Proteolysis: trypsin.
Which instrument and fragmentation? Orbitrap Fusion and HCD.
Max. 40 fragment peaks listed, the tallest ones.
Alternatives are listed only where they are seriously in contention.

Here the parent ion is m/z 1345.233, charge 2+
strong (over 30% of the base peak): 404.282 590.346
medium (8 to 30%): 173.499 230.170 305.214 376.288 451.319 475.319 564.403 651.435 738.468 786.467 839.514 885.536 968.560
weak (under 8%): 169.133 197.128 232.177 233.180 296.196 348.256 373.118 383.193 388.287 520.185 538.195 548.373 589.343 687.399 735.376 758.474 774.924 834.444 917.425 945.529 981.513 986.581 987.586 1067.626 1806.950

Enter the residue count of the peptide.
19 residues in total.

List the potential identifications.
(tmtpro)-VADPVVTFC(cam)ETVVETSSLK(tmtpro) 99%

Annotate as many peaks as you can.
int PV-CO	169.133
int PV	197.128
int PVV	296.196
whole tag	305.214
a1	376.288
int ADPV	383.193
b1	404.282
y1	451.319
b2	475.319
int TFC(cam)E	538.195
y2	564.403
b3	590.346
y3	651.435
b4	687.399
y4	738.468
a5	758.474
b5	786.467
y5	839.514
b6	885.536
y6	968.560
b7	986.581
b7 13C	987.586
y7	1067.626

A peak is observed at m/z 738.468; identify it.
The peak at m/z 738.468 comes from y4, that is, the last 4 residues (SSLK), charge 1+.

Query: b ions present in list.
b1, b2, b3, b4, b5, b6 and b7.

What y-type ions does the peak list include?
y1, y2, y3, y4, y5, y6 and y7.

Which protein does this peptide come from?
116 kDa U5 small nuclear ribonucleoprotein component (Eftud2, F1LM66), residues 652 to 670.